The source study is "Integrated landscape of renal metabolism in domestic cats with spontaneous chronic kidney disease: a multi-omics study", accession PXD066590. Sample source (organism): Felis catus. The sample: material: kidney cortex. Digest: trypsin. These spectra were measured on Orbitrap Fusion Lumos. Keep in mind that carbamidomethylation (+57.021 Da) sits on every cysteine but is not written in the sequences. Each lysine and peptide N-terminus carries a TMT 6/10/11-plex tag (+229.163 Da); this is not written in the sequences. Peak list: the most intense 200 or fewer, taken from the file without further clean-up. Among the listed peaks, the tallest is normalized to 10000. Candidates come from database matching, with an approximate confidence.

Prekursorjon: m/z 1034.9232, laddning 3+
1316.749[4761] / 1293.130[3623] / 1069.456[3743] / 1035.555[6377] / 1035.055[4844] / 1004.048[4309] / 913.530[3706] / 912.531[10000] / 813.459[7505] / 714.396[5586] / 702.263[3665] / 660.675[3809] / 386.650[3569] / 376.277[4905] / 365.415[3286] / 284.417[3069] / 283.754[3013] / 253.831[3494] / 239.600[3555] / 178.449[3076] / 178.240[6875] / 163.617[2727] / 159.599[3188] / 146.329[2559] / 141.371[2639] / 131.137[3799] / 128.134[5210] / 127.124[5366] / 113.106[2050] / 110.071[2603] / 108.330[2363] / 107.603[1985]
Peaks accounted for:
y1 +K 376.277
b5 714.396
b6 +V 813.459
b7 +V 912.531
b11 1316.749
immonium H 110.071
tag reporter 127.124
tag reporter 128.134
tag reporter 131.137
b7 iso1 913.530
Leading candidate: EVANAVVHPLGQALGTPSVAGSESLLK
Probability correct: 0.60
Observed mass: 3101.748 Da